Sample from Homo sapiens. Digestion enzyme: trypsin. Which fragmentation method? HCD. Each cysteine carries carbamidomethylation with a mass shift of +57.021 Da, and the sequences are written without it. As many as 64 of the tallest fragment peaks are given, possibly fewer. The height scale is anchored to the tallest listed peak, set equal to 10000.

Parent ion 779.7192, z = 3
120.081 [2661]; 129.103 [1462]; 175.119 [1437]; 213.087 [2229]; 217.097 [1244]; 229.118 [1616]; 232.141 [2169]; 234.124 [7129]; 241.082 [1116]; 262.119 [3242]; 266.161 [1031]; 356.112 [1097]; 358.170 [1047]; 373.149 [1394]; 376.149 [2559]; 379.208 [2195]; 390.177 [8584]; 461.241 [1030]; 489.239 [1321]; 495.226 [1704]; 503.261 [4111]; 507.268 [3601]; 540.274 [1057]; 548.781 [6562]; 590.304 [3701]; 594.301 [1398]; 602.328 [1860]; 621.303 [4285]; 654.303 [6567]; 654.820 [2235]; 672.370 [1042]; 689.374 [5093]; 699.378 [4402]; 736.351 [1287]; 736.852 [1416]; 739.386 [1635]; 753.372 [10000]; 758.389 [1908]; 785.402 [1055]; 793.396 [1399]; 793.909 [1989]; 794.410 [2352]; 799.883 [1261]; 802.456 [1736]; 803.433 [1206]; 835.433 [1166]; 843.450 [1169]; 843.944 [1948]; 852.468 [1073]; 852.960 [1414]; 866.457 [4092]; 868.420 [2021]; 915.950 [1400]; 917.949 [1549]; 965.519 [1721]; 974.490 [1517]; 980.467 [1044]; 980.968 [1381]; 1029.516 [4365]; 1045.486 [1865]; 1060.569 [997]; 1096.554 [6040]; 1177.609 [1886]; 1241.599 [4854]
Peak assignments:
y(1) +R: 175.12
y(2) +G: 232.14
y(3) +F: 379.21
y(4) +Q: 507.27
y(5) +M(ox): 654.30
y(6) +V: 753.37
y(7) +I: 866.46
y(8) +Y: 1029.52
y(10) +PD: 1241.60
y(10)²⁺: 621.30
y(13)²⁺ +KND: 799.88
y(14)²⁺ +H: 868.42
y(15)²⁺ +V: 917.95
y(16)²⁺ +I: 974.49
b(2) +NF: 262.12
b(3) +Q: 390.18
b(4) +I: 503.26
b(5) +V: 602.33
b(6) +H: 739.39
b(9) +KND: 1096.55
b(9)²⁺: 548.78
b(11)²⁺ +PD: 654.82
b(12)²⁺ +Y: 736.35
b(15)²⁺ +IVM(ox): 915.95
y(5)-CH4SO: 590.30
y(6)-CH4SO: 689.37
y(7)-CH4SO: 802.46
y(8)-CH4SO: 965.52
b(3)-NH3: 373.15
a(2): 234.12
prec-CH4SO³⁺: 758.39
int(DP): 213.09
int(HK): 266.16
int(KND): 358.17
int(PDY): 376.15
immonium F: 120.08
b(12)²⁺ M+1: 736.85
Possible identities:
1. NFQIVHKNDPDYIVM(ox)QFGR (confident)
Modifications: oxidation on M15; Chemical formula: C105H157N29O30S; Monoisotopic mass: 2336.1372 Da; Intensity explained: 75%; Protein match: Tubby-related protein 3 (TULP3, O75386); Position in protein: 390-408; Species: Homo sapiens; Observed mass: 2336.136 Da